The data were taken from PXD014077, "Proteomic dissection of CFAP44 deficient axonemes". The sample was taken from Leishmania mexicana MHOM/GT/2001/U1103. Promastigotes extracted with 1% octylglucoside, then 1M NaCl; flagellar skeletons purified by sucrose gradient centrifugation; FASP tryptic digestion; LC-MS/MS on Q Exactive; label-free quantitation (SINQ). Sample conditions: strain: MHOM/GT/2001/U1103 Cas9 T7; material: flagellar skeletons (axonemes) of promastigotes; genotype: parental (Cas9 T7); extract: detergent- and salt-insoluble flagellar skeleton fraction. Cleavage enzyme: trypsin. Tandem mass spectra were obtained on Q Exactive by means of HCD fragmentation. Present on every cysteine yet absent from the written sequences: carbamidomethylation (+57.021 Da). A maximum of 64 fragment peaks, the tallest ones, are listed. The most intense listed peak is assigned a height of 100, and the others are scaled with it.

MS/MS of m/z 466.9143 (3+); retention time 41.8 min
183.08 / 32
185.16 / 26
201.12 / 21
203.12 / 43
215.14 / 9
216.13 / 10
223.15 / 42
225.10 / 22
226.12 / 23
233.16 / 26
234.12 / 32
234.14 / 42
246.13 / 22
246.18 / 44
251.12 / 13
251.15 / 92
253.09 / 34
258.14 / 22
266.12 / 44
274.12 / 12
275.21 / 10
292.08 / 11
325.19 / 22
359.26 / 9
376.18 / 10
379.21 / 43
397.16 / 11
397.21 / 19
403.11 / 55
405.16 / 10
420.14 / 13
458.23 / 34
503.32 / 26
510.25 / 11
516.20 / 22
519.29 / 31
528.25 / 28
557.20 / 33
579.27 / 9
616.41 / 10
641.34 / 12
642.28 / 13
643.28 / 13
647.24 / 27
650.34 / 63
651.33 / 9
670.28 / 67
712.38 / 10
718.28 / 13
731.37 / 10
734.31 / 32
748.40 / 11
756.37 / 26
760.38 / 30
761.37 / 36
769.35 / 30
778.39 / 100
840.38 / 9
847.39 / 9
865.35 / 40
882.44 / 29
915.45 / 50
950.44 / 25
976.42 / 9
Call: EAAVLHQMCLVK
Chance of being right: 99%
Mods: only the fixed ones
Elemental formula: C60H103N17O17S2
Error: +3.7 ppm
Matched intensity: 29%
Cleavages seen: 6 of 11
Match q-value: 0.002
Stretches of unproven order: E1-L5, V11-K12
Matched peaks:
183.08 / 32 = b2-H2O
185.16 / 26 = none
201.12 / 21 = none
203.12 / 43 = none
215.14 / 9 = none
216.13 / 10 = none
223.15 / 42 = none
225.10 / 22 = none
226.12 / 23 = none
233.16 / 26 = none
234.12 / 32 = none
234.14 / 42 = none
246.13 / 22 = none
246.18 / 44 = y2
251.12 / 13 = none
251.15 / 92 = none
253.09 / 34 = none
258.14 / 22 = none
266.12 / 44 = none
274.12 / 12 = none
275.21 / 10 = none
292.08 / 11 = none
325.19 / 22 = none
359.26 / 9 = y3
376.18 / 10 = none
379.21 / 43 = internal LHQ
397.16 / 11 = internal HQM
397.21 / 19 = none
403.11 / 55 = none
405.16 / 10 = internal MCL
420.14 / 13 = internal QMC
458.23 / 34 = y7++
503.32 / 26 = none
510.25 / 11 = internal LHQM
516.20 / 22 = none
519.29 / 31 = y4
528.25 / 28 = none
557.20 / 33 = internal HQMC
579.27 / 9 = none
616.41 / 10 = none
641.34 / 12 = none
642.28 / 13 = none
643.28 / 13 = none
647.24 / 27 = none
650.34 / 63 = y5
651.33 / 9 = none
670.28 / 67 = none
712.38 / 10 = none
718.28 / 13 = none
731.37 / 10 = b7-H2O
734.31 / 32 = none
748.40 / 11 = none
756.37 / 26 = none
760.38 / 30 = none
761.37 / 36 = none
769.35 / 30 = none
778.39 / 100 = y6
840.38 / 9 = none
847.39 / 9 = none
865.35 / 40 = none
882.44 / 29 = none
915.45 / 50 = y7
950.44 / 25 = none
976.42 / 9 = none